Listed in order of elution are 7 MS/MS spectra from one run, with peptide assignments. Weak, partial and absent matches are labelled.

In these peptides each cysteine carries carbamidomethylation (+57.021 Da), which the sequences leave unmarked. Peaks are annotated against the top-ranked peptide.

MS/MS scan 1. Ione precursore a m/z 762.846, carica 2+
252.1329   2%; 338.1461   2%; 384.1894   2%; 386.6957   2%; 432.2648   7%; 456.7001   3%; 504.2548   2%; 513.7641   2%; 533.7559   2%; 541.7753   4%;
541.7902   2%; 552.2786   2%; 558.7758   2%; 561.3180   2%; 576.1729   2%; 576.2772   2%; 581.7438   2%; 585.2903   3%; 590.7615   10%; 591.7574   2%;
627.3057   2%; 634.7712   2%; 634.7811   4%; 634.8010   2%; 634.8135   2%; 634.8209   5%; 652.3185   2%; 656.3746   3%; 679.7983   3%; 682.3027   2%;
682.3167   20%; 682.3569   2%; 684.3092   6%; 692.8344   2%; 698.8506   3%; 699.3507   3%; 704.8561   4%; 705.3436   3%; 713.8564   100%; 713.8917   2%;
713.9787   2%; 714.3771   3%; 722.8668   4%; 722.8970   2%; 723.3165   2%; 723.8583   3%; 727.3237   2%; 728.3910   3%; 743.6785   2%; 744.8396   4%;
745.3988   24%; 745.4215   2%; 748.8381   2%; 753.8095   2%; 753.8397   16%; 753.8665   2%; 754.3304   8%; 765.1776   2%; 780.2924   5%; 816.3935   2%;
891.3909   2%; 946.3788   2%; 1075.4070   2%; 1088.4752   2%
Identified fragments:
384.1894,b5-H2O
432.2648,y3
456.7001,y7++
541.7753,y10-H3PO4++
561.3180,y4
581.7438,y10-H2O++
585.2903,y11-H3PO4++
590.7615,y10++
634.8209,y12-H3PO4++
682.3167,b8-H3PO4
713.8564,p-H3PO4++
727.3237,y13++
745.3988,y6
753.8397,p-H2O++
754.3304,p-NH3++
780.2924,b8
946.3788,b10-H2O
1075.4070,b11-H2O
Call: ASVSGPNS[+79.9663]PSETRR
Match probability: 0.99
Share of listed intensity explained: 66%
Source protein: E3 ubiquitin-protein ligase Midline-1 (MID1, O15344)

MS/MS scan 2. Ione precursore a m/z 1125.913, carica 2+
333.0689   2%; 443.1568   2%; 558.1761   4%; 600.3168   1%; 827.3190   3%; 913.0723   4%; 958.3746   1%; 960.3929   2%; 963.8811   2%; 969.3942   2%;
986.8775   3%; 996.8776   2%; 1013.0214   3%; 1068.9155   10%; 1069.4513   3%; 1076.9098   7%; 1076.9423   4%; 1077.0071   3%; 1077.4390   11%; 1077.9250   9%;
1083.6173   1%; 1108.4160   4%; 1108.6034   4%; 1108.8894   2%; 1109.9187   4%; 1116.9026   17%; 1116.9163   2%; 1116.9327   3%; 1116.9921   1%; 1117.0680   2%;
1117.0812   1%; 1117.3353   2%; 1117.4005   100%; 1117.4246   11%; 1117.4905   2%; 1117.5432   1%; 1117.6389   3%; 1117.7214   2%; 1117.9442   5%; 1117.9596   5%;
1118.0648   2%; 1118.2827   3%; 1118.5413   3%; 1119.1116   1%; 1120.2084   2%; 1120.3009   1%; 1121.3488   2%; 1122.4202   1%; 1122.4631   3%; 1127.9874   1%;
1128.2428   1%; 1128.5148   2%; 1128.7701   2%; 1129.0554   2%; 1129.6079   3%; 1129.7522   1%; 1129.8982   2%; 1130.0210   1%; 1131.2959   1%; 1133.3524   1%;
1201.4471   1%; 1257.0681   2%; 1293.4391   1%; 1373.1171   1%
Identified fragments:
443.1568,y3
558.1761,y4
600.3168,b5
958.3746,b7
1076.9098,p-H3PO4++
1116.9026,p-H2O++
1117.4005,p-NH3++
1293.4391,y10
Call: QVTRDY[+79.9663]DEEEQGYDS[+79.9663]EK
Match probability: 0.65
Next best: QVTRDY[+79.9663]DEEEQGY[+79.9663]DSEK, 0.15; QVT[+79.9663]RDYDEEEQGYDS[+79.9663]EK, 0.05
The doubt is over which residue is modified.
Source protein: Serine/arginine-rich splicing factor 11 (SRSF11, Q05519)

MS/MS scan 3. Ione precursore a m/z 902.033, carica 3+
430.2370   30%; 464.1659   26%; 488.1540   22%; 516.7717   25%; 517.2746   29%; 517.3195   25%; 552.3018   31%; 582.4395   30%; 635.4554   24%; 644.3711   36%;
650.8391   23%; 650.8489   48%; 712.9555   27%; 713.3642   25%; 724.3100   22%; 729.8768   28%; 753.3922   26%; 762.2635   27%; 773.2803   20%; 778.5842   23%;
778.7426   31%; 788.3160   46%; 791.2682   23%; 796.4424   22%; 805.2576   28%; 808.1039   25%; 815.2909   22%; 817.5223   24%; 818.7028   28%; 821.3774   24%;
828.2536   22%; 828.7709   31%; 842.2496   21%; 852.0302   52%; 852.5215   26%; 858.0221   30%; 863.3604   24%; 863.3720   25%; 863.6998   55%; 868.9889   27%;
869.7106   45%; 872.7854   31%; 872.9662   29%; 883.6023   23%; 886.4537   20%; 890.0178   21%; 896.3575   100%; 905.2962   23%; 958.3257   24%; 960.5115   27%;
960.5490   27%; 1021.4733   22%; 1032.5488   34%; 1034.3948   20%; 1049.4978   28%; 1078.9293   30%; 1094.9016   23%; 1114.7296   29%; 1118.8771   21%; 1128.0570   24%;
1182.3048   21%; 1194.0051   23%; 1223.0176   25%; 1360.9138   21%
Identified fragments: no ion series assigned
Call: no confident match

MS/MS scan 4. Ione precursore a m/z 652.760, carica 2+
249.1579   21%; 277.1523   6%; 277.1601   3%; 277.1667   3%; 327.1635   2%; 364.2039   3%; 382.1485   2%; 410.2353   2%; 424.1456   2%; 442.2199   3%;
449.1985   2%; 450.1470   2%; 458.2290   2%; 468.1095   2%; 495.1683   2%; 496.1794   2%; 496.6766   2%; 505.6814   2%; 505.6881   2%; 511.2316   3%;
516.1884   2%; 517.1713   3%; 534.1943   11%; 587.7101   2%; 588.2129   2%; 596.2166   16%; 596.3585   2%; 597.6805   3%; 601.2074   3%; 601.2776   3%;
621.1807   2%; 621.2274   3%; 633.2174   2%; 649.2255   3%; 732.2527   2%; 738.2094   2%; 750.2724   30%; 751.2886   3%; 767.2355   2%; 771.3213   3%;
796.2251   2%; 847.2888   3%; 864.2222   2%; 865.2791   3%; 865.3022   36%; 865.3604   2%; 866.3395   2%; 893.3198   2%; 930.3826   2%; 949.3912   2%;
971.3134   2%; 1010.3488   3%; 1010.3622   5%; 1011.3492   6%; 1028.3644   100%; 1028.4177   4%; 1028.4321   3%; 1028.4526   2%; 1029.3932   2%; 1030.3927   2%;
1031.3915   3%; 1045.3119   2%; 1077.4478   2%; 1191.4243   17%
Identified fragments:
249.1579,a2
277.1523,b2
424.1456,y7-H2O++
505.6814,y8-H2O++
516.1884,y4-H2O
517.1713,y4-NH3
534.1943,y4
587.7101,y9-NH3++
588.2129,y9-NH3++ 13C
596.2166,y9++
649.2255,y5
732.2527,y6-H2O
750.2724,y6
771.3213,b6
847.2888,y7-H2O
865.3022,y7
1010.3488,y8-H2O
1028.3644,y8
1191.4243,y9
Call: LYYDTDY[+79.9663]GSK
Match probability: 0.99
Share of listed intensity explained: 70%
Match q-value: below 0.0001
Source protein: Something about silencing protein 10 (UTP3, Q9NQZ2)

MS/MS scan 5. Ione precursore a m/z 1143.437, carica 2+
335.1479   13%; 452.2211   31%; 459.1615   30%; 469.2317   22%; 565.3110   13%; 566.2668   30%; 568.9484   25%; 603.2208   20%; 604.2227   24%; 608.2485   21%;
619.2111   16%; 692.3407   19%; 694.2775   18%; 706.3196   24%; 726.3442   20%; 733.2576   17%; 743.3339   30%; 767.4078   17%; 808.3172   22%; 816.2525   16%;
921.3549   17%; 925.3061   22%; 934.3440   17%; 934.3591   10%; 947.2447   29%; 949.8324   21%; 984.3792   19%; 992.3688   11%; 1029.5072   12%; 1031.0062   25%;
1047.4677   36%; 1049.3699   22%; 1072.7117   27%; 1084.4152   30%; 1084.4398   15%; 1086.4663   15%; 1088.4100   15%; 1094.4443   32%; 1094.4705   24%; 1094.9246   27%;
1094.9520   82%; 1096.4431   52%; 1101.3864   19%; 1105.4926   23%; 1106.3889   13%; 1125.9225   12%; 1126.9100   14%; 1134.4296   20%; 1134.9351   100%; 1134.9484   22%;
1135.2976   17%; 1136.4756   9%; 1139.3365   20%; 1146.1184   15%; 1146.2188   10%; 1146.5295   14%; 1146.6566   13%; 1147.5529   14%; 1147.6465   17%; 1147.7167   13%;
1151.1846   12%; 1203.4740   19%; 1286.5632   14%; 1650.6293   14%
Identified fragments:
452.2211,y4
566.2668,y6
619.2111,b6-NH3
733.2576,y7
921.3549,b10
934.3440,y10
984.3792,y22++
1047.4677,y13-H3PO4
1084.4152,b11
1094.4443,p-H3PO4++
1134.4296,p-H2O++
1134.9351,p-NH3++
1650.6293,y19
Call: NM[+15.9949]GGPYGGGNYGPGGSGGS[+79.9663]GGYGGR
Match probability: 0.55
Next best: NM[+15.9949]GGPYGGGNYGPGGS[+79.9663]GGSGGYGGR, 0.35
The doubt is over which residue is modified.
Source protein: Heterogeneous nuclear ribonucleoproteins A2/B1 (HNRNPA2B1, P22626)

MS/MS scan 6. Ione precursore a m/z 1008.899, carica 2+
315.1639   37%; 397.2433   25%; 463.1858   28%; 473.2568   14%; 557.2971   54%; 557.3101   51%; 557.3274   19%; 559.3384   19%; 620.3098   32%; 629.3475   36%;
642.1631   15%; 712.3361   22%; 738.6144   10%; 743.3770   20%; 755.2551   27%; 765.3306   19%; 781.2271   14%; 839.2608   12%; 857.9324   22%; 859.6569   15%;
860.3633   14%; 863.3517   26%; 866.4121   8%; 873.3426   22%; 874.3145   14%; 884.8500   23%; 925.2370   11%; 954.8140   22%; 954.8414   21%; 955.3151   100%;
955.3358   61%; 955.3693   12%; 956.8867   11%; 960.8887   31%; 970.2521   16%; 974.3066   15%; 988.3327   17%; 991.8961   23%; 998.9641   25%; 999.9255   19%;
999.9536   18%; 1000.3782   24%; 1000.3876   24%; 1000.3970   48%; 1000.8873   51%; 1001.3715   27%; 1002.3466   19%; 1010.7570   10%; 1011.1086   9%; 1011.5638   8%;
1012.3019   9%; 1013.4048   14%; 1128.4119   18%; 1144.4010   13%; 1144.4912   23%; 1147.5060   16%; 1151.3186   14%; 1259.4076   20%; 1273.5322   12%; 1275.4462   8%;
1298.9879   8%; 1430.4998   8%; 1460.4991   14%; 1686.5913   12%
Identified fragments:
315.1639,y3-NH3
557.3101,y5
743.3770,y7
988.3327,b7
1000.3876,p-NH3++
1000.8873,p-NH3++ 13C
1144.4912,y11
1273.5322,y12
1460.4991,b12
Call: WS[+79.9663]NIYEDNGDDAPQNAK
Match probability: 0.50
Next best: WSNIY[+79.9663]EDNGDDAPQNAK, 0.40
The doubt is over which residue is modified.
Source protein: UPF0690 protein C1orf52 (C1orf52, Q8N6N3)

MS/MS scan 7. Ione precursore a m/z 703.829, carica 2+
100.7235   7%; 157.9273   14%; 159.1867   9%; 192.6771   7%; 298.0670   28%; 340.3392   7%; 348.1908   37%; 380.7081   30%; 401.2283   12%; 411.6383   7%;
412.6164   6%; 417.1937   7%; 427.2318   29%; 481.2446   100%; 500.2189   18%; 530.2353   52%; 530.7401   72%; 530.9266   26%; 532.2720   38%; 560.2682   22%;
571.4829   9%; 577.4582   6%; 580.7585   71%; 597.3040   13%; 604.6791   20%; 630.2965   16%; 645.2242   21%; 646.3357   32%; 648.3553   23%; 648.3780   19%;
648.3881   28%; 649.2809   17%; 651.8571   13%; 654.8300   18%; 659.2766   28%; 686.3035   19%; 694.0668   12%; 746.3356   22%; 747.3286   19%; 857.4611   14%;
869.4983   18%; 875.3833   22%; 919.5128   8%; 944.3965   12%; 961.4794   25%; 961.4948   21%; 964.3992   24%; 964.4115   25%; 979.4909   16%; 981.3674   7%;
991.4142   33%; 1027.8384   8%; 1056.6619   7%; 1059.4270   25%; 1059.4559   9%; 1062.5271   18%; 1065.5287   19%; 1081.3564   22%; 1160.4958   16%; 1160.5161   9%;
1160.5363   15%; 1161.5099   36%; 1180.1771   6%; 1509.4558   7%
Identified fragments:
348.1908,b3
427.2318,b4-H2O
481.2446,y9-H3PO4++
530.2353,y9++
532.2720,b5
580.7585,y10++
630.2965,y11++
648.3553,y6-H3PO4
649.2809,y5
654.8300,p-H3PO4++
746.3356,y6
875.3833,y7
944.3965,y8-H2O
961.4794,y9-H3PO4
1059.4559,y9
1062.5271,y10-H3PO4
1065.5287,b10
1160.5161,y10
Call: FVTPSEPVAHS[+79.9663]R
Match probability: 0.99
Share of listed intensity explained: 40%
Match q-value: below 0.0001
Source protein: Insulin receptor substrate 4 (IRS4, O14654)

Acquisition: Species sampled: Homo sapiens. Experimental condition: strain: HEK293T; material: cell lysate; extract: TiO2 phosphopeptide enrichment. The digesting enzyme was trypsin.